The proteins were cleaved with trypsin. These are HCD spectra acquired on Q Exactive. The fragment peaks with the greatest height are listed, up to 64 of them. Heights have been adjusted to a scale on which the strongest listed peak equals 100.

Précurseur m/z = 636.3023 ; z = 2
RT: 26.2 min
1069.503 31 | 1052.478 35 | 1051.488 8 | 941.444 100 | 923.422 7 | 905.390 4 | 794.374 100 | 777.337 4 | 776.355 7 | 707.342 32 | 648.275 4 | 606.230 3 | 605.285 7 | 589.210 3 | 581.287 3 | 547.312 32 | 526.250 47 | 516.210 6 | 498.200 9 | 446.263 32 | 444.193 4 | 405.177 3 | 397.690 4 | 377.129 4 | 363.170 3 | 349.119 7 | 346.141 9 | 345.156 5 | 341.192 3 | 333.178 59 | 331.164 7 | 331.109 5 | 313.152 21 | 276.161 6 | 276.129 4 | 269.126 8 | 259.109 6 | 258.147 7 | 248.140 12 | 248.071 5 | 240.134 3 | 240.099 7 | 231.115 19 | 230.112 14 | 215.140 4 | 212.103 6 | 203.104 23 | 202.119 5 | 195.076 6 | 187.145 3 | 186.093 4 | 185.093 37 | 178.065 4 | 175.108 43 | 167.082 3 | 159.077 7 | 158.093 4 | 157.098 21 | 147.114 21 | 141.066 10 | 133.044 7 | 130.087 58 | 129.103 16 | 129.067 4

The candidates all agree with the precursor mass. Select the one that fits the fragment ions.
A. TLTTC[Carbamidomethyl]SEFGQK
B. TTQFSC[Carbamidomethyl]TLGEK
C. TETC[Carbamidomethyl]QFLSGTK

B, which is TTQFSC[Carbamidomethyl]TLGEK. b and y ion matches: 2 for A, 11 for B and 1 for C.

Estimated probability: 99%
Ions assigned: y1-H2O at 129.103, y1-NH3 at 130.087, Imm-C(cam) at 133.044, y1 at 147.114, a2 at 175.108, b2-H2O at 185.093, TL-CO internal at 187.145, TQ-CO internal at 202.119, b2 at 203.104, TQ-H2O internal at 212.103, TL internal at 215.140, TQ internal at 230.112, SC[Carbamidomethyl] internal at 248.071, y2-H2O at 258.147, b3-H2O at 313.152, SC[Carbamidomethyl]T-H2O internal at 331.109, b3 at 331.164, y3 at 333.178, QFS-H2O internal at 345.156, SC[Carbamidomethyl]T internal at 349.119, QFS internal at 363.170, y7++ at 397.690, y4 at 446.263, y9-H2O++ at 526.250, y5 at 547.312, y6 at 707.342, y7 at 794.374, y8 at 941.444, y9-H2O at 1051.488, y9-NH3 at 1052.478, y9 at 1069.503